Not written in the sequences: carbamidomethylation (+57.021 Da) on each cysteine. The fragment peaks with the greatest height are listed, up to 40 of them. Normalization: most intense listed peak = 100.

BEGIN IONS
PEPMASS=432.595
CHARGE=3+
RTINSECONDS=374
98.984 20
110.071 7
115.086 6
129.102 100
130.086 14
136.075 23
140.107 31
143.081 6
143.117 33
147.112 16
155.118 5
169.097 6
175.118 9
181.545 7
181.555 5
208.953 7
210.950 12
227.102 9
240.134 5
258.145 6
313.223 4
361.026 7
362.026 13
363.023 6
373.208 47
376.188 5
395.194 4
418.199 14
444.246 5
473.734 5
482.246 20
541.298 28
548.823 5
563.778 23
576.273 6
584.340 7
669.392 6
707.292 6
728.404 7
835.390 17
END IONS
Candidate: KAAATK(prop)KPAPEK [75%]; or KAAATKK(prop)PAPEK [5%]; or anything else [20%]
Observed mass: 1294.763 Da
Peaks accounted for, taking the likeliest candidate: 129.102 y1-H2O, 130.086 y1-NH3, 147.112 y1, 258.145 y2-H2O, 373.208 y3, 395.194 int. PAPE, 444.246 y4, 541.298 y5, 548.823 y10 2+, 584.340 y11 2+, 669.392 y6

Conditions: The study's record names Escherichia coli and Homo sapiens. Recorded for this sample: strain: A549; material: cells; treatment: no fixation; dose: 1 mM labeling reagent; time: 30 min labeling; medium: Ham's F-12K with 10% FBS. The digest was prepared with trypsin. Instrument: Orbitrap Eclipse (fragmentation by HCD).